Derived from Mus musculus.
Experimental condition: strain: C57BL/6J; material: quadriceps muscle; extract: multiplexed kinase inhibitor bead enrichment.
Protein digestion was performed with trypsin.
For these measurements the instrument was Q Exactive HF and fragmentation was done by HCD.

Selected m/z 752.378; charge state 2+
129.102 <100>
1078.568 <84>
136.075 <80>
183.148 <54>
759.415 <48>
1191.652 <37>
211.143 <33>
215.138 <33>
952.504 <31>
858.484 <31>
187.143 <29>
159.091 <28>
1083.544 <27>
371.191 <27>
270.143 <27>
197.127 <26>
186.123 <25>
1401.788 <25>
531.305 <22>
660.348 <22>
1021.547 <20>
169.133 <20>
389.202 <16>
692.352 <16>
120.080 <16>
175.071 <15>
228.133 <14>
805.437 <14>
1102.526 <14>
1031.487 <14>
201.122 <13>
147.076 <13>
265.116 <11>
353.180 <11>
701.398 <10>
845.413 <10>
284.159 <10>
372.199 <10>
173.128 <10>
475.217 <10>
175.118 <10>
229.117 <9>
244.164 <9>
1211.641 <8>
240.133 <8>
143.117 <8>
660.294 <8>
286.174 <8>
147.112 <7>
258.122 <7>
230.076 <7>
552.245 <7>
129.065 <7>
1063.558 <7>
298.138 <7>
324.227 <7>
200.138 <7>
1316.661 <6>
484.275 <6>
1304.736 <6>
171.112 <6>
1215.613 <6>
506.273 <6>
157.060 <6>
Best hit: YEKMFLWMVTR - 95%
Chemical formula: C71H106N16O16S2
Intensity explained: 21%
Bonds covered: 7 of 10
Fragment matches:
- 120.080: Imm-F
- 136.075: Imm-Y
- 159.091: Imm-W
- 175.118: y1
- 265.116: a2
- 506.273: y4
- 552.245: b4
- 692.352: y5
- 805.437: y6
- 952.504: y7
- 1083.544: y8
- 1211.641: y9